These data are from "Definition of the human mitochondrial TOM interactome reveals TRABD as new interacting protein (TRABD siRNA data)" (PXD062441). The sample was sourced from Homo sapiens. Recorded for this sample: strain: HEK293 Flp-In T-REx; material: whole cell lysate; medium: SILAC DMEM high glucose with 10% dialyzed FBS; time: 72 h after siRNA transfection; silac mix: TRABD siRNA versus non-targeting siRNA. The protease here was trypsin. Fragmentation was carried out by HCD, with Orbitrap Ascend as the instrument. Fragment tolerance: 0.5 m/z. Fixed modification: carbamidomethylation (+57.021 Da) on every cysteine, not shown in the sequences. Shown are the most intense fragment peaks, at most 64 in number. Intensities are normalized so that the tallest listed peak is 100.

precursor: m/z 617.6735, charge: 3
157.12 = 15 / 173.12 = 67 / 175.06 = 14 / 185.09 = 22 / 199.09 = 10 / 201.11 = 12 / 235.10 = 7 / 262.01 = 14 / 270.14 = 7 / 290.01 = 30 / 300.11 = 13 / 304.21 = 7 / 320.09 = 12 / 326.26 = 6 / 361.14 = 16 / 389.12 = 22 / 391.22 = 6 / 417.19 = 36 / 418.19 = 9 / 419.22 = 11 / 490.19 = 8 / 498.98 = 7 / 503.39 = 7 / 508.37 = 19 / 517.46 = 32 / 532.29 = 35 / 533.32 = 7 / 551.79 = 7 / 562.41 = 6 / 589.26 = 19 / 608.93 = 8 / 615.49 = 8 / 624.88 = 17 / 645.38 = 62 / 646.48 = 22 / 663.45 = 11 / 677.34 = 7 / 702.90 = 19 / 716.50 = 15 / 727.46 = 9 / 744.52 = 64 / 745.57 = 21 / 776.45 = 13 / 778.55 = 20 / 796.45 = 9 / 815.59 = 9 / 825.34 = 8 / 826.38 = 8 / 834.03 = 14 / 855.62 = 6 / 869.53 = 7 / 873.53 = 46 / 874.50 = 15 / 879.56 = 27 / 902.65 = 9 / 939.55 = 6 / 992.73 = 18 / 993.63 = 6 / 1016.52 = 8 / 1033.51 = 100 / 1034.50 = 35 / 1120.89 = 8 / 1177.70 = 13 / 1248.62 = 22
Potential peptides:
1) LADFGVAGQLTDTQIK[+8.0142]R[+10.0083] - 0.99
Measured neutral mass: 1849.999 Da
What each peak is:
- a(2), 157.12
- y(1) or b(2), 185.09
- b(3), 300.11
- y(2)-NH3, 304.21
- y(11) 3+, 417.19
- a(4), 419.22
- y(9)-H2O 2+, 551.79
- y(4), 562.41
- y(10) 2+, 589.26
- y(11) 2+, 624.88
- b(13) 2+, 645.38
- y(5), 663.45
- y(13) 2+, 702.90
- y(14) 2+, 776.45
- y(6), 778.55
- y(15) 2+ or b(16) 2+, 834.03
- y(16) 2+, 869.53
- y(7), 879.56
- y(8), 992.73
- y(8) isotope, 993.63
- y(9), 1120.89
- y(10), 1177.70
- y(11), 1248.62